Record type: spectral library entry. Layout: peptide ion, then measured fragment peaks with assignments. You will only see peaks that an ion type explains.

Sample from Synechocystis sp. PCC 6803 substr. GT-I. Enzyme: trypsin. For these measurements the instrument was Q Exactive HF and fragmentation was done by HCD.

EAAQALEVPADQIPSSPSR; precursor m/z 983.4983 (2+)
ion 1566.81: 8 [y15]
ion 1495.78: 12 [y14]
ion 1382.69: 20 [y13]
ion 1364.68: 2 [y13-18]
ion 1253.65: 21 [y12]
ion 1154.58: 100 [y11]
ion 1137.56: 2 [y11-17]
ion 1136.58: 1 [y11-18]
ion 1057.53: 2 [y10]
ion 986.49: 2 [y9]
ion 871.46: 9 [y8]
ion 812.42: 7 [b8]
ion 795.39: 1 [b8-17]
ion 794.40: 2 [b8-18]
ion 743.40: 3 [y7]
ion 713.35: 9 [b7]
ion 696.32: 2 [b7-17]
ion 695.34: 3 [b7-18]
ion 630.32: 28 [y6]
ion 584.30: 7 [b6]
ion 577.79: 1 [y11^2+]
ion 567.27: 1 [b6-17]
ion 566.29: 3 [b6-18]
ion 556.31: 2 [a6]
ion 533.27: 1 [y5]
ion 525.27: 4 [int. PADQI]
ion 471.22: 8 [b5]
ion 454.19: 1 [b5-17]
ion 453.21: 9 [b5-18]
ion 446.24: 1 [y4]
ion 443.23: 1 [a5]
ion 442.23: 2 [int. QALE]
ion 413.24: 2 [int. ALEV]
ion 412.18: 1 [int. PADQ]
ion 400.18: 4 [b4]
ion 385.21: 1 [int. IPSS]
ion 384.22: 1 [int. AQAL]
ion 383.15: 2 [b4-17]
ion 382.17: 6 [b4-18]
ion 359.20: 4 [y3]
ion 342.20: 1 [int. LEV]
ion 342.18: 3 [y3-17]
ion 314.17: 4 [int. ALE]
ion 313.19: 1 [int. QAL]
ion 296.16: 1 [int. ALE-18]
ion 272.12: 3 [b3]
ion 271.14: 6 [int. AAQ]
ion 254.11: 3 [b3-18]
ion 243.13: 2 [int. LE]
ion 201.09: 3 [b2]
ion 200.10: 6 [int. AQ]
ion 185.13: 2 [int. AL]
ion 183.08: 1 [b2-18]
ion 173.09: 2 [a2]
Certainty: very high

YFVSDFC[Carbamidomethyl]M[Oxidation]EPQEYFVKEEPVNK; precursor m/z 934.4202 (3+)
ion 1735.86: 5 [y14]
ion 1606.81: 38 [y13]
ion 1589.79: 5 [y13-17]
ion 1549.59: 2 [b12]
ion 1381.70: 6 [y11]
ion 1252.66: 11 [y10]
ion 1246.06: 13 [y20^2+]
ion 1214.56: 7 [y20-64^2+ 13C]
ion 1214.06: 4 [y20-64^2+]
ion 1196.53: 25 [y19^2+]
ion 1195.44: 3 [b9]
ion 1187.53: 4 [y19-18^2+]
ion 1164.53: 11 [y19-64^2+]
ion 1153.01: 7 [y18^2+]
ion 1121.01: 4 [y18-64^2+]
ion 1095.50: 12 [y17^2+]
ion 1089.59: 12 [y9]
ion 1063.50: 4 [y17-64^2+]
ion 1021.96: 14 [y16^2+]
ion 1013.46: 3 [y16-17^2+]
ion 989.96: 4 [y16-64^2+]
ion 941.95: 8 [y15^2+]
ion 909.95: 4 [y15-64^2+]
ion 868.43: 5 [y14^2+]
ion 859.92: 4 [y14-17^2+]
ion 843.46: 18 [y7]
ion 803.91: 28 [y13^2+]
ion 764.36: 3 [int. PQEYFV]
ion 715.36: 10 [y6]
ion 697.35: 2 [y6-18]
ion 627.33: 3 [y10^2+ 13C]
ion 626.83: 2 [y10^2+]
ion 612.27: 4 [b5]
ion 594.25: 3 [b5-18]
ion 586.32: 7 [y5]
ion 584.18: 3 [int. FC[Carbamidomethyl]M[Oxidation]E]
ion 568.31: 3 [y5-18]
ion 518.23: 3 [int. PQEY]
ion 497.24: 3 [b4]
ion 457.28: 35 [y4]
ion 449.20: 3 [int. FVSD]
ion 437.12: 6 [int. C[Carbamidomethyl]M[Oxidation]E]
ion 410.21: 10 [b3]
ion 355.16: 6 [int. EPQ]
ion 350.13: 4 [int. SDF]
ion 334.18: 2 [int. FVS]
ion 311.17: 4 [int. PVN]
ion 311.14: 89 [b2]
ion 308.11: 3 [int. FC[Carbamidomethyl]]
ion 308.07: 5 [int. C[Carbamidomethyl]M[Oxidation]]
ion 302.13: 5 [int. VSD]
ion 284.12: 2 [int. VSD-18]
ion 283.14: 100 [a2]
ion 277.09: 4 [int. M[Oxidation]E]
ion 261.16: 18 [y2]
ion 247.14: 3 [int. FV]
ion 244.13: 3 [y2-17]
ion 226.12: 6 [int. PQ]
ion 219.15: 5 [int. FV-28]
Certainty: very high

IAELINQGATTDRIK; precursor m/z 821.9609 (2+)
ion 1227.62: 6 [b12]
ion 1216.67: 46 [y11]
ion 1199.62: 11 [a12]
ion 1103.58: 100 [y10]
ion 1086.56: 9 [y10-17]
ion 989.53: 31 [y9]
ion 861.48: 43 [y8]
ion 813.45: 22 [precursor-17^2+]
ion 765.92: 7 [y14^2+ 13C]
ion 765.42: 6 [y14^2+]
ion 733.42: 7 [y6]
ion 721.39: 7 [y13-17^2+]
ion 665.38: 24 [y12^2+]
ion 540.34: 8 [b5]
ion 427.26: 65 [b4]
ion 416.30: 27 [y3]
ion 399.26: 8 [a4]
ion 314.17: 71 [b3]
ion 296.16: 13 [b3-18]
ion 185.13: 39 [b2]
ion 147.11: 11 [y1]
Certainty: very high

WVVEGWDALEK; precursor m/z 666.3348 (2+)
ion 1145.58: 12 [y10]
ion 1046.52: 73 [y9]
ion 947.45: 32 [y8]
ion 929.44: 7 [y8-18]
ion 818.40: 30 [y7]
ion 761.38: 10 [y6]
ion 575.30: 9 [y5]
ion 460.28: 13 [y4]
ion 430.17: 3 [int. GWDA]
ion 389.24: 5 [y3]
ion 385.22: 4 [b3]
ion 286.16: 50 [b2]
ion 286.14: 3 [int. VEG]
ion 276.16: 5 [y2]
ion 258.16: 100 [a2]
ion 258.15: 5 [y2-18]
ion 159.09: 38 [W immonium]
ion 147.11: 12 [y1]
ion 130.09: 5 [y1-17]
ion 129.10: 8 [y1-18]
ion 102.06: 4 [E immonium]
Certainty: very high

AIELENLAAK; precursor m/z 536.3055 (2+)
ion 887.48: 34 [y8]
ion 869.47: 8 [y8-18]
ion 758.44: 19 [y7]
ion 670.34: 1 [b6]
ion 653.32: 1 [b6-17]
ion 645.36: 19 [y6]
ion 627.35: 1 [y6-18]
ion 516.32: 11 [y5]
ion 486.22: 1 [int. ELEN]
ion 470.26: 1 [int. LENL]
ion 402.27: 2 [y4]
ion 370.21: 1 [int. NLAA]
ion 357.18: 2 [int. LEN]
ion 314.17: 10 [b3]
ion 299.17: 3 [int. NLA]
ion 289.19: 7 [y3]
ion 244.09: 1 [int. EN]
ion 243.13: 8 [int. IE]
ion 228.13: 3 [int. NL]
ion 225.12: 1 [int. IE-18]
ion 218.15: 7 [y2]
ion 215.14: 9 [int. IE-28]
ion 185.13: 36 [b2]
ion 157.13: 100 [a2]
ion 147.11: 6 [y1]
ion 129.10: 1 [y1-18]
ion 102.06: 6 [E immonium]
ion 86.10: 77 [L/I immonium]
ion 84.08: 2 [K-17 immonium]
ion 84.04: 1 [E-18 immonium]
Certainty: very high